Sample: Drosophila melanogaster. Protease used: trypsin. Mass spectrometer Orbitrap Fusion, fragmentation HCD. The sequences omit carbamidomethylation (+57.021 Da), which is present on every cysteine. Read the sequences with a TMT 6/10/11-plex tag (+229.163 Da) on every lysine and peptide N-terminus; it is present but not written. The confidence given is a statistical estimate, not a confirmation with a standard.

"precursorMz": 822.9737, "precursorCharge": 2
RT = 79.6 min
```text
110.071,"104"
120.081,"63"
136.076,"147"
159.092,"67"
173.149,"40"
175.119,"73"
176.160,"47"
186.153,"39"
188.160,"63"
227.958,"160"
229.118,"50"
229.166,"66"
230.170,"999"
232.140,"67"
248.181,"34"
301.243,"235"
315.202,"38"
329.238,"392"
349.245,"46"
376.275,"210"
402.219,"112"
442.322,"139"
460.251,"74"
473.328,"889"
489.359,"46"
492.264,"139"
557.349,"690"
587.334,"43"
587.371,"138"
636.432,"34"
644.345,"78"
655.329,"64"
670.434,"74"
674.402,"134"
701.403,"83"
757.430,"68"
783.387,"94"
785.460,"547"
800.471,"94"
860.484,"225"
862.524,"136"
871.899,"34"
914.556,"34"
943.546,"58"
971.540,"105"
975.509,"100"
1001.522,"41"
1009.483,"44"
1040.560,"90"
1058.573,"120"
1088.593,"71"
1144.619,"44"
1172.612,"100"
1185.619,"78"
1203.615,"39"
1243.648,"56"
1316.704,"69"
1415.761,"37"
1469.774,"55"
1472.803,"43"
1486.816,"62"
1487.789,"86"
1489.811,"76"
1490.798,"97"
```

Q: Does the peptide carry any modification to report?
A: No.

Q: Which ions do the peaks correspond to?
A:
376.275 y1
473.328 y2
587.371 y3
674.402 y4
860.484 y5
975.509 y6
1088.593 y7
1203.615 y8
1316.704 y9
329.238 b1
442.322 b2
557.349 b3
670.434 b4
785.460 b5
971.540 b6
1058.573 b7
1172.612 b8
1185.619 y8-H2O
1040.560 b7-H2O
301.243 a1
943.546 a6
1144.619 a8
229.118 internal-LD
159.092 imm. W
230.170 whole tag

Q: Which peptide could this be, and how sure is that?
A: VLDIDWSNPK
How sure: firm, 99%